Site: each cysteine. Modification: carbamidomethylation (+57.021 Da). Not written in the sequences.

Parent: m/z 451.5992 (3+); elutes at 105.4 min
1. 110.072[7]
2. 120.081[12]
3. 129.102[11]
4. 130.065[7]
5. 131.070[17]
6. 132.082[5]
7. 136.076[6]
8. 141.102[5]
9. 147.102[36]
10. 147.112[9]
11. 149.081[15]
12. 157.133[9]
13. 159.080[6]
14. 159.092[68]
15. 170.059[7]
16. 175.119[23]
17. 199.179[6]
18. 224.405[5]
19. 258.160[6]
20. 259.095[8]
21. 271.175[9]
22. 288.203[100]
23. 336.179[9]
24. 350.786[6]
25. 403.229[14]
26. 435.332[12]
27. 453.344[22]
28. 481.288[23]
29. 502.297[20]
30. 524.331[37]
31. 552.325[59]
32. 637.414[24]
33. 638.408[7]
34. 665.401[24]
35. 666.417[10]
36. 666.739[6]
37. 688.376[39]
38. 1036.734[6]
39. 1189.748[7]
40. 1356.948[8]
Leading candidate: RVPAGALWVDLR (prob. 99%)
Molecular formula: C62H101N19O15
Calculated monoisotopic mass: 1351.7725 Da
Precursor mass error: +2.4 ppm
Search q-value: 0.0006
Source protein: NB-ARC domain-containing protein (CHLRE_17g706250v5, A0A2K3CPB8)
Peak annotations: 288.203 (y2); 159.092 (imm. W); 552.325 (b6); 688.376 (y5); 524.331 (a6); 481.288 (b5); 175.119 (y1); 502.297 (y4); 403.229 (y3); 120.081 (b2-NH3++); 336.179 (y5-NH3++); 271.175 (y2-NH3)

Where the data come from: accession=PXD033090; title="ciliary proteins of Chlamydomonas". The material is from Chlamydomonas reinhardtii. The protease used was trypsin. Setup: Q Exactive HF, HCD.